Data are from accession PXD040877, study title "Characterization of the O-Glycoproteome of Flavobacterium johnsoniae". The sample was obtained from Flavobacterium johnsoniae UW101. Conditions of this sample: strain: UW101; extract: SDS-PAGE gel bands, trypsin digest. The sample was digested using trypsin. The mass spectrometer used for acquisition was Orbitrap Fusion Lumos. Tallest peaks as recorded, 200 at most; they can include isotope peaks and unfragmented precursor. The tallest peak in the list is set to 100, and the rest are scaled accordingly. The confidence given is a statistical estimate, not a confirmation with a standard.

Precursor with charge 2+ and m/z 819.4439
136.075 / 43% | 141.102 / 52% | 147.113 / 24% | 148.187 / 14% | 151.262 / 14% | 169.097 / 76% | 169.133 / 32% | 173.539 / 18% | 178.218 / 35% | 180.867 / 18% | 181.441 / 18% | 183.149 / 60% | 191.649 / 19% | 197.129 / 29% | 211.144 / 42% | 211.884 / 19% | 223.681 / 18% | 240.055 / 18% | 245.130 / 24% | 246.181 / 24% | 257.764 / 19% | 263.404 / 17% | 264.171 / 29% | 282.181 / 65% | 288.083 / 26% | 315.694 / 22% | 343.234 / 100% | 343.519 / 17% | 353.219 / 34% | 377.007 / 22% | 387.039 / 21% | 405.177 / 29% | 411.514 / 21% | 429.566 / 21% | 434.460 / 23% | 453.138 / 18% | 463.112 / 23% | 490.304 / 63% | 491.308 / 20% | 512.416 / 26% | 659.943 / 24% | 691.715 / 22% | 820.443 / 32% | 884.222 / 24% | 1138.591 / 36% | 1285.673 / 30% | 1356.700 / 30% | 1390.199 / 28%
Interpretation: APIAFQEFMIFPVK (prob. 99%)
Formula: C81H120N16O18S; Calculated mass: 1636.8687 Da; Error: +2.8 ppm; Explained intensity: 56%; Backbone bonds with an ion: 8 of 13; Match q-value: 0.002; Peptide ends: one end was not made by the enzyme
Explained peaks:
343.23	y_3
169.10	b_2
282.18	b_3
490.30	y_4
183.15	int. PI-CO
141.10	a_2
211.14	int. PI
1138.59	y_9
353.22	b_4
169.13	int. PV-CO
1285.67	y_10
1356.70	y_11
197.13	int. PV
264.17	b_3-H2O
405.18	int. FQE
245.13	int. MI
246.18	y_2
147.11	y_1
491.31	y_4 iso1